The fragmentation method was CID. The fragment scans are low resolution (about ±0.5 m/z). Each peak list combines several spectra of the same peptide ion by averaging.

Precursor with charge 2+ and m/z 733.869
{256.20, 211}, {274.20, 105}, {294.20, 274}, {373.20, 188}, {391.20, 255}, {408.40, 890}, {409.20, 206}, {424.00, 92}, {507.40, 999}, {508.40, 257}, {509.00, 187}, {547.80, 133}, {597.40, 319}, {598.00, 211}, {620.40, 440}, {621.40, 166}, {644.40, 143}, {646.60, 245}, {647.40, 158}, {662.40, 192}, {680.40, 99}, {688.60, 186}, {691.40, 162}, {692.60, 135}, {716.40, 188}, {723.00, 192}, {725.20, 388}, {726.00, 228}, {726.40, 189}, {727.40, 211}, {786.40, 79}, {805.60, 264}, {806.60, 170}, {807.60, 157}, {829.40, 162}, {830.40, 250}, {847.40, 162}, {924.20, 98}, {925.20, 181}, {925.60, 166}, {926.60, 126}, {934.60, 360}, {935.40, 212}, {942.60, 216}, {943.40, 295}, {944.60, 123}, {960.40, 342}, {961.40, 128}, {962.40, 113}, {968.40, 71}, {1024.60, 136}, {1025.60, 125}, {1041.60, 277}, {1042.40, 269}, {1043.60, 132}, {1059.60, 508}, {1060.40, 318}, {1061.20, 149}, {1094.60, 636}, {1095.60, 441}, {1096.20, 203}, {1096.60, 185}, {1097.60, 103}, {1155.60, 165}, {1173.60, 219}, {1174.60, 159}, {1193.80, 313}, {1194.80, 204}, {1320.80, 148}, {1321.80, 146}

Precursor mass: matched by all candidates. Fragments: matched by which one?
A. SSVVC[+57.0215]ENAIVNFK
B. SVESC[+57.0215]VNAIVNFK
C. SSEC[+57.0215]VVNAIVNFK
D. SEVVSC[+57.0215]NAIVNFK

A - SSVVC[+57.0215]ENAIVNFK. Matching the b and y ions to the spectrum gives 20 for A, 12 for B, 13 for C and 12 for D.

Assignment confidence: 99%
Fragment ions: y2 294.20, y3 408.40, y4 507.40, y5 620.40, y6 691.40, y7 805.60, y8 934.60, y9 1094.60, y9^2 547.80, y10 1193.80, y10^2 597.40, b3 274.20, b4 373.20, b6 662.40, b8 847.40, b9 960.40, b10 1059.60, b11 1173.60, b12 1320.80, y3-17 391.20, b3-18 256.20, b6-18 644.40, b8-18 829.40, b8-17 830.40, b9-18 942.60, b9-17 943.40, b10-18 1041.60, b11-18 1155.60, precursor-18^2 725.20, y3+i 409.20, y4+i 508.40, y5+i 621.40, y7+i 806.60, y8+i 935.40, b9-17+i 944.60, b9+i 961.40, b10+i 1060.40, y9+i 1095.60, b11+i 1174.60, y10+i 1194.80, b12+i 1321.80